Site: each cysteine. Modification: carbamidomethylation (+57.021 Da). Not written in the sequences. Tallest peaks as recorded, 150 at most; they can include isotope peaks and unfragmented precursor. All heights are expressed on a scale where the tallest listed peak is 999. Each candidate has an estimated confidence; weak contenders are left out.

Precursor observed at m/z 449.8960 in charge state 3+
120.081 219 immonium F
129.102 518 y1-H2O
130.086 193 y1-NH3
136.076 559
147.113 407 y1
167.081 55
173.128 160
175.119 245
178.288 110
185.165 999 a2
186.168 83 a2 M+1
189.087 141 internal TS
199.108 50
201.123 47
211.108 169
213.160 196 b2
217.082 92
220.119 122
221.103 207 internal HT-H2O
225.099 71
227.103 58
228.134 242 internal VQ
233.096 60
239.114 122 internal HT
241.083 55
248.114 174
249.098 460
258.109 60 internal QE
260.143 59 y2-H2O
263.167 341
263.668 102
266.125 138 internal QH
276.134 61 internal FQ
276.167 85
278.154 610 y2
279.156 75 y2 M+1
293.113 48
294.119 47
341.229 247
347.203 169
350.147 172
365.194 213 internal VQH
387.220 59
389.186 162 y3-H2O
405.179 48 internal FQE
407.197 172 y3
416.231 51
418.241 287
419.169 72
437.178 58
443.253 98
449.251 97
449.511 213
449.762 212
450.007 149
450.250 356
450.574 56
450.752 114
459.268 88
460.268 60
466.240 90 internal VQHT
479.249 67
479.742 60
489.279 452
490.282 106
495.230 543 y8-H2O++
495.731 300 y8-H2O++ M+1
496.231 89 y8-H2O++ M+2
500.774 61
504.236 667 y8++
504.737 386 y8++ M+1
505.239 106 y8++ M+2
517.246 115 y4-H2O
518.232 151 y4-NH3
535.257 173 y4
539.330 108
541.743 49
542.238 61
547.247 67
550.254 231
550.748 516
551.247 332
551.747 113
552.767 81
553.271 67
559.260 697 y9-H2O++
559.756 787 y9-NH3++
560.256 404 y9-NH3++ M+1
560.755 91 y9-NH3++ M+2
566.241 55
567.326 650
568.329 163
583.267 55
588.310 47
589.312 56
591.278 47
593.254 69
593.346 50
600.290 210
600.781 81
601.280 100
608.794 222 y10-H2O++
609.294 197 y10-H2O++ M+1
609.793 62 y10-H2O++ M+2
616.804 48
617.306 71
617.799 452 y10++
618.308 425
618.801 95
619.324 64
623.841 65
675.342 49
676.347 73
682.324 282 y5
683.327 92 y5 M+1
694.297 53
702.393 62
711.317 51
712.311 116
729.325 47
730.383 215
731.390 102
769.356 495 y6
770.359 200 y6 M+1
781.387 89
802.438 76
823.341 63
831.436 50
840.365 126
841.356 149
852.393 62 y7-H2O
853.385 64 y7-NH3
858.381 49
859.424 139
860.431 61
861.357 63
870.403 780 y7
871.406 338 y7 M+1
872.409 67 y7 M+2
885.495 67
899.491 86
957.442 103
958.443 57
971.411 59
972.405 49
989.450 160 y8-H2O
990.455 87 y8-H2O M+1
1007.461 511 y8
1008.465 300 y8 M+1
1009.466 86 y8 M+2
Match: IVQHTSFQEMK - 99%
Modifications: none
Monoisotopic mass: 1346.6653 Da
Precursor error: +0.7 ppm
Protein: Sulfotransferase (Sult1e1, Q9D566)
Protein positions: 223-233
Protein's organism: Mus musculus
Order not shown by the fragments: none

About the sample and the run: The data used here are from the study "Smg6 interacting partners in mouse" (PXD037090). Sample species: Mus musculus. Recorded for this sample: material: chromatoid body from testis; genotype: Smg6 germ-cell conditional knockout (Ngn3-Cre); extract: DDX4 immunoprecipitation (chromatoid body isolation). The sample was digested using trypsin. The instrument was LTQ Orbitrap Elite, and the fragmentation method was HCD.